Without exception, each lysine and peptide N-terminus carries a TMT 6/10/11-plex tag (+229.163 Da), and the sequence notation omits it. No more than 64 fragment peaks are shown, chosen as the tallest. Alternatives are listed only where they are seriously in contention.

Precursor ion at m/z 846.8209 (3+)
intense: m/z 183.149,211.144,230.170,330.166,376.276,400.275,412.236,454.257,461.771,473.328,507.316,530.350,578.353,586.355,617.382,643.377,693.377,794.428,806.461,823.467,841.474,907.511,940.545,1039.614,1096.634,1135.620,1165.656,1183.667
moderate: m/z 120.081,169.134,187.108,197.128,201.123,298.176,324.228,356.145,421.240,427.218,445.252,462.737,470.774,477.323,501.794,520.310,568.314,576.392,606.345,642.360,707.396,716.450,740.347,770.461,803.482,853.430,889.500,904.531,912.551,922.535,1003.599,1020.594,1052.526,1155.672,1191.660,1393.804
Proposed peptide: FTQSITLDLSTVVTSVSGPK
How sure: 99%
Chemical formula: C108[13C]8H194N24[15N]2O36; Calculated mass: 2537.4358 Da; Matched intensity: 37%; Bonds covered: 14 of 19; Observed mass: 2537.441 Da; Residues whose order the peaks leave open: F1-Q3, L9-V12
What each peak is: 376.276: y1; 617.382: y4; 1135.620: b8; 530.350: y3; 230.170: whole tag; 806.461: b5; 907.511: b6; 473.328: y2; 330.166: internal TLD; 578.353: a3; 693.377: b4; 904.531: y7; 1003.599: y8; 716.450: y5; 1020.594: b7; 803.482: y6; 889.500: b6-H2O; 120.081: imm(F); 606.345: b3

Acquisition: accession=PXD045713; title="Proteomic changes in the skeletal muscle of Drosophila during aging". This one is from Drosophila melanogaster. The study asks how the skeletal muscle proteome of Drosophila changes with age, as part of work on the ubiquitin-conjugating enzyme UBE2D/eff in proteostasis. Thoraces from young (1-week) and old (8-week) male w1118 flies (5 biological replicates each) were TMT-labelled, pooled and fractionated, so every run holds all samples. Sample conditions: run type: fraction series; strain: w1118; material: thorax (skeletal muscle), male; mixed conditions: age 1 week and 8 weeks; fraction: 14. Enzymatic digestion was performed using trypsin. Setup: Orbitrap Fusion, HCD.